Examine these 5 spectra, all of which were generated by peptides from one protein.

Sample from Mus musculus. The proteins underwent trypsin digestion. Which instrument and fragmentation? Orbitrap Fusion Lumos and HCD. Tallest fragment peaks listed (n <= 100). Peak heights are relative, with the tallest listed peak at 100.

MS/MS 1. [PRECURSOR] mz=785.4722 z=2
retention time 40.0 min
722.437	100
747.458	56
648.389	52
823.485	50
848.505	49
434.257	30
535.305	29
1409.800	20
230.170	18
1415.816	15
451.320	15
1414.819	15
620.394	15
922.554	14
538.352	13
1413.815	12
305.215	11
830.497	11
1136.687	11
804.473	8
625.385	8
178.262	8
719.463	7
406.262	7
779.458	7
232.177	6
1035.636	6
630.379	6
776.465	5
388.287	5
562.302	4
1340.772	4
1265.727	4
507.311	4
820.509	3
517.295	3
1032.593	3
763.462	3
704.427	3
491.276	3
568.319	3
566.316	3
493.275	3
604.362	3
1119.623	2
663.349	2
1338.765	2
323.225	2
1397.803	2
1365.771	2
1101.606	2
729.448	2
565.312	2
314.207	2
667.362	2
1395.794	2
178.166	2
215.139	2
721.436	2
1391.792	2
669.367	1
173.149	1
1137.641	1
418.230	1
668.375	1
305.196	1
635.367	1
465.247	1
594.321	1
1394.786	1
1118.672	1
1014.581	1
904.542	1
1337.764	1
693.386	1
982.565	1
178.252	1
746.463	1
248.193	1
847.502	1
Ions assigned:
722.437  y4
747.458  b4
648.389  b3
823.485  y5
848.505  b5
434.257  b1
535.305  b2
451.320  y1
620.394  a3
922.554  y6
538.352  y2
305.215  cleaved tag
830.497  b5-H2O
1136.687  y8
625.385  y3
719.463  a4
406.262  a1
1035.636  y7
630.379  b3-H2O
776.465  p-H2O++
507.311  a2
820.509  a5
517.295  b2-H2O
1032.593  b7
704.427  y4-H2O
1119.623  b8
1101.606  b8-H2O
729.448  b4-H2O
314.207  int TLV
215.139  int TL
1118.672  y8-H2O
1014.581  b7-H2O
904.542  y6-H2O
Plausible peptides:
#1 (tmtpro)-ETLVTPSSK(tmtpro), probability 99%

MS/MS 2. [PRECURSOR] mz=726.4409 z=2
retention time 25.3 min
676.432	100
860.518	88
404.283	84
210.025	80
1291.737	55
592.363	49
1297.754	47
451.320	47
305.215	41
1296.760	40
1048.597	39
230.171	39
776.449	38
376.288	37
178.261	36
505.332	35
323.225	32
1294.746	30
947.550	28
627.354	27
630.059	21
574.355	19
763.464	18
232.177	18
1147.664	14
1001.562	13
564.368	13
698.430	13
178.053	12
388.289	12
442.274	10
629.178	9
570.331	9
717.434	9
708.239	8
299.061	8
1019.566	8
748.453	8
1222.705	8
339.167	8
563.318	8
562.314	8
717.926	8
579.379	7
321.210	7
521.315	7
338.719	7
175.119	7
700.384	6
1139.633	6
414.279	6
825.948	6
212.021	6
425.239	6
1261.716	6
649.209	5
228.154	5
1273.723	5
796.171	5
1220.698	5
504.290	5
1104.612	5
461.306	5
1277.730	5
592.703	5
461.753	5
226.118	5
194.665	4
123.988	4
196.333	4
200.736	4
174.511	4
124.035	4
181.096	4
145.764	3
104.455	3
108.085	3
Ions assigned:
676.432  y3
860.518  y5
404.283  b1
592.363  b3
451.320  y1
305.215  cleaved tag
1048.597  y7
776.449  b5
376.288  a1
505.332  b2
947.550  y6
574.355  b3-H2O
763.464  y4
1001.562  b7
564.368  a3
717.434  p-H2O++
748.453  a5
717.926  p-NH3++
579.379  y2
226.118  int PQ
Plausible peptides:
#1 (tmtpro)-VTSPSPQK(tmtpro), probability 99%

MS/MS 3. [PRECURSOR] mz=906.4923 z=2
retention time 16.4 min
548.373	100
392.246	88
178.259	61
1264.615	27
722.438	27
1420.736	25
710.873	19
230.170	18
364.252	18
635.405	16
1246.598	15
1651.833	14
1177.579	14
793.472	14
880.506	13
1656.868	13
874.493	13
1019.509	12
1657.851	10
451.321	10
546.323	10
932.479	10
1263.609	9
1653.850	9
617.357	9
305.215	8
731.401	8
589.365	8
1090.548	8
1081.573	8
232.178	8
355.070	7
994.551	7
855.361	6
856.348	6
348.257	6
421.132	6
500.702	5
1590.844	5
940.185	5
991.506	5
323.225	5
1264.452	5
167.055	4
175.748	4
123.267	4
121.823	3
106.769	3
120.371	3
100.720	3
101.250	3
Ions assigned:
548.373  y2
392.246  b1
1264.615  b11
722.438  y4
1420.736  y12
710.873  y12++
364.252  a1
635.405  y3
1246.598  b11-H2O
1177.579  b10
793.472  y5
880.506  y6
1019.509  b8
451.321  y1
546.323  b3
932.479  b7
617.357  b4
305.215  cleaved tag
731.401  b5
589.365  a4
1090.548  b9
1081.573  y8
994.551  y7
Plausible peptides:
#1 (tmtpro)-SPGANSNSASSPK(tmtpro), probability 99%

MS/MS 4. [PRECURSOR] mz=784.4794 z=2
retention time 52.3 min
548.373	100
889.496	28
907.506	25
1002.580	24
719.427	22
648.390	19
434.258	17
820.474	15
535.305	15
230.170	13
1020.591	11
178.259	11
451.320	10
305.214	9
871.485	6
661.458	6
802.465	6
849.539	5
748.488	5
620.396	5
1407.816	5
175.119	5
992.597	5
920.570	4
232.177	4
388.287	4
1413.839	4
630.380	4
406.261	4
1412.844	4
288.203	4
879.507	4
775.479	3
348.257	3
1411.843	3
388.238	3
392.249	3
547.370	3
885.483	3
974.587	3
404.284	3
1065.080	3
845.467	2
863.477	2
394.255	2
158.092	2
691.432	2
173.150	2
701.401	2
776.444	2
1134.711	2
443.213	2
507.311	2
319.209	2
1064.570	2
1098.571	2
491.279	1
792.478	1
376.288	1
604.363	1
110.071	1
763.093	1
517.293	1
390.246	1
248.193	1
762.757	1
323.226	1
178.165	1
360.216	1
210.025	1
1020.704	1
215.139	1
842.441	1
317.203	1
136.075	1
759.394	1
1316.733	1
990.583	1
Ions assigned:
548.373  y2
889.496  b6-H2O
907.506  b6
1002.580  b7-H2O
719.427  b4
648.390  b3
434.258  b1
820.474  b5
535.305  b2
1020.591  b7
451.320  y1
305.214  cleaved tag
661.458  y3
802.465  b5-H2O
849.539  y5
748.488  y4
620.396  a3
992.597  a7
920.570  y6
630.380  b3-H2O
406.261  a1
879.507  a6
775.479  p-H2O++
691.432  a4
1134.711  y8
507.311  a2
792.478  a5
517.293  b2-H2O
215.139  int TL
Plausible peptides:
#1 (tmtpro)-ETLATSIPK(tmtpro), probability 99%

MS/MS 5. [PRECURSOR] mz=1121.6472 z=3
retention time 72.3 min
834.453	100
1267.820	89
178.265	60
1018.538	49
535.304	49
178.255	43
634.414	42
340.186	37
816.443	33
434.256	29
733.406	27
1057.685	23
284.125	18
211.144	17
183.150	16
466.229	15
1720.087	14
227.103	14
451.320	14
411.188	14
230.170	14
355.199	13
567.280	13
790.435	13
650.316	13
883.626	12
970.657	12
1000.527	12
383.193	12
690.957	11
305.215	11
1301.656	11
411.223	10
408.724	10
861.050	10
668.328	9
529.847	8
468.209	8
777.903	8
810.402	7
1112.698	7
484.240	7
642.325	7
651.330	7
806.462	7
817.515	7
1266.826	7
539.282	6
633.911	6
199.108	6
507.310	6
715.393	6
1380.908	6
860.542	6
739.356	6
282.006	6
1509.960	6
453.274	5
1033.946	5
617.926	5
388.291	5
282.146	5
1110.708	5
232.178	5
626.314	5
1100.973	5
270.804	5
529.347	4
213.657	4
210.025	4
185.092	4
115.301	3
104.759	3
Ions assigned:
834.453  b5
1267.820  y6
1018.538  b7
535.304  b2
634.414  y6++
340.186  int PLE
816.443  b5-H2O
434.256  b1
733.406  b4
1057.685  y4
284.125  int PEG
211.144  int PL
183.150  int PL-CO
1720.087  y10
227.103  int PE
451.320  y1
411.188  int PSPE
567.280  int PSPEGV
883.626  y2
970.657  y3
1000.527  b7-H2O
383.193  int TPSP
690.957  y7++
305.215  cleaved tag
1301.656  b10
411.223  int APLE
861.050  y10++ isotope
468.209  int PSPEG
484.240  int PTTPS
806.462  a5
817.515  int PISSK(tmtpro)
199.108  int TP
507.310  a2
715.393  b4-H2O
1380.908  y7
860.542  y10++
1509.960  y8
453.274  int PLEI
282.146  int PSP
529.347  y4++
185.092  int PS
Plausible peptides:
#1 (tmtpro)-ETPTTPSPEGVTAAPLEIPISSK(tmtpro)K(tmtpro), probability 99%

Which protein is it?
Nascent polypeptide-associated complex subunit alpha, muscle-specific form (Naca, P70670).